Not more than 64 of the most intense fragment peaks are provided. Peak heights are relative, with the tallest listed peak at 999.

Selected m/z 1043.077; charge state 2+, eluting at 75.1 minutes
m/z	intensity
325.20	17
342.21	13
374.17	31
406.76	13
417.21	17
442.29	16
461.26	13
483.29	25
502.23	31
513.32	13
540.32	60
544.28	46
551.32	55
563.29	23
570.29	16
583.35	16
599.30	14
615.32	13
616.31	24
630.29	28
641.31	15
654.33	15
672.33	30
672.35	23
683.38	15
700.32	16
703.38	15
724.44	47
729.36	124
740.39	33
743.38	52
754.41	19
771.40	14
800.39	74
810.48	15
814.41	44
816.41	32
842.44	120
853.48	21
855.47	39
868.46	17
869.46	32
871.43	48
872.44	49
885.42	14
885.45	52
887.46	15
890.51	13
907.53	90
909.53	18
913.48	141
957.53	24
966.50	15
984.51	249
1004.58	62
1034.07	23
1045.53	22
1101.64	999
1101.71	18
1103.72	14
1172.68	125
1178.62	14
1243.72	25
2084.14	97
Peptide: LEMAVAGGLAAPPPPPIQTVR
Estimated probability: 99%
Competing matches: none in contention
Elemental formula: C94H157N25O26S; Calculated mass: 2084.1452 Da; Intensity explained: 63%; Bonds covered: 9 of 20; Measured neutral mass: 2084.139 Da
Explained peaks: 374.17 = b(3), 544.28 = b(5), 551.32 = y(10)++, 654.33 = b(7)-H2O, 729.36 = b(8), 810.48 = y(7), 842.44 = b(9), 890.51 = y(8)-NH3, 907.53 = y(8), 913.48 = b(10), 966.50 = b(11)-H2O, 984.51 = b(11), 1004.58 = y(9), 1034.07 = prec-H2O++, 1101.64 = y(10), 1172.68 = y(11), 1178.62 = b(13), 1243.72 = y(12)

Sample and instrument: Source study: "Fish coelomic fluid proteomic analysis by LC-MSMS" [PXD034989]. Digestion protease: trypsin. The mass spectrometer was timsTOF Pro.